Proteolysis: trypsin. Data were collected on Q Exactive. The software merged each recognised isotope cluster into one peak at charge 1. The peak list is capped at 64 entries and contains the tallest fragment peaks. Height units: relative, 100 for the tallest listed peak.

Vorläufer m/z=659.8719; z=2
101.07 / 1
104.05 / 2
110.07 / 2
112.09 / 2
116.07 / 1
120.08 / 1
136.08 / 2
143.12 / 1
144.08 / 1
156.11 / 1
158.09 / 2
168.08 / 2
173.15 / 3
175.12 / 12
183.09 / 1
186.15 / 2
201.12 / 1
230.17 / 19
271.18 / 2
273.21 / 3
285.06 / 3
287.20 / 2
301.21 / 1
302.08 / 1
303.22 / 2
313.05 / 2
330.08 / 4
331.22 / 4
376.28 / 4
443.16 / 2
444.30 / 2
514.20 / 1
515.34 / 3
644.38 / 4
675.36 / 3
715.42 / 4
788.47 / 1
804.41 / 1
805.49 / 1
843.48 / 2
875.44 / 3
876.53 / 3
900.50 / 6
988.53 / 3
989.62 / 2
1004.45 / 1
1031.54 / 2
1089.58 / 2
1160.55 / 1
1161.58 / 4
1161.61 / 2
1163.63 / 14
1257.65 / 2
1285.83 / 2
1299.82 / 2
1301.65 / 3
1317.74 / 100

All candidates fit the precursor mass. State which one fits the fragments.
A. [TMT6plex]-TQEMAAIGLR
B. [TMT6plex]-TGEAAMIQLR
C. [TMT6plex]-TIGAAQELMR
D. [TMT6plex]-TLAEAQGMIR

D - [TMT6plex]-TLAEAQGMIR. For the b and y ions, the match counts are 4 for A, 4 for B, 6 for C and 13 for D.

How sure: 0.99
Assignments: immonium Q 101.07, immonium M 104.05, immonium R-NH3 112.09, y1-NH3 158.09, y1 175.12, tag ion 230.17, y2-NH3 271.18, a1 303.22, b1 331.22, b2 444.30, b3 515.34, b4 644.38, y6 675.36, b5 715.42, y7 804.41, b6 843.48, y8 875.44, b7 900.50, y9 988.53, b8 1031.54